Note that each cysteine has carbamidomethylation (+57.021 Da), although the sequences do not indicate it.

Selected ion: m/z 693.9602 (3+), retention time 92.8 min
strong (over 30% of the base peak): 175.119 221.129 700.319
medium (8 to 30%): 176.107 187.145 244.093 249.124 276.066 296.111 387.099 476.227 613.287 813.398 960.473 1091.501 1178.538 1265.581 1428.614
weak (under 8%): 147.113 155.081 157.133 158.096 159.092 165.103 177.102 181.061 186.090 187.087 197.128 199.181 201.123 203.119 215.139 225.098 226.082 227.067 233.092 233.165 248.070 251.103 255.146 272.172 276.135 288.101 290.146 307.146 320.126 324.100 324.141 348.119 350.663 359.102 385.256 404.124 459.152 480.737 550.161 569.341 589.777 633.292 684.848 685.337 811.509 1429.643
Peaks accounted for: y1 +R (175.119); y2 +D (290.146); y3 +W (476.227); y4 +H (613.287); y4^2+ (307.146); y5 +S (700.319); y5^2+ (350.663); y6 +L (813.398); y7 +F (960.473); y7^2+ (480.737); y8 +M (1091.501); y9 +S (1178.538); y9^2+ (589.777); y10 +S (1265.581); y10^2+ (633.292); b2 +TF (249.124); a2 (221.129); LS internal (201.123); SH internal (225.098); YS-H2O internal (233.092); QD internal (244.093); DC-CO internal (248.070); YS internal (251.103); DC internal (276.066); FQ internal (276.135); CY internal (324.100); QDC internal (404.124); immonium W (159.092)
Interpretation: TFQDCYSSMFLSHWDR - near certain
Mods: only the fixed ones
Molecular formula: C92H126N24O28S2
Calculated mass: 2078.8615 Da
Precursor mass error: -1.3 ppm
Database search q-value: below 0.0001
Protein match: Enoyl-CoA hydratase, mitochondrial (A0ABI7X9J1)
Observed mass: 2078.859 Da

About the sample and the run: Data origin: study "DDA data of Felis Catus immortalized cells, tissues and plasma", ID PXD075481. The biological source of the sample is Felis catus. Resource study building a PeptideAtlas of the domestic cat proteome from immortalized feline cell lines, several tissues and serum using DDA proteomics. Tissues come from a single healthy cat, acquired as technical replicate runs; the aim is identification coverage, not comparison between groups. Cleavage enzyme: trypsin. Recorded with HCD fragmentation (instrument: Q Exactive HF).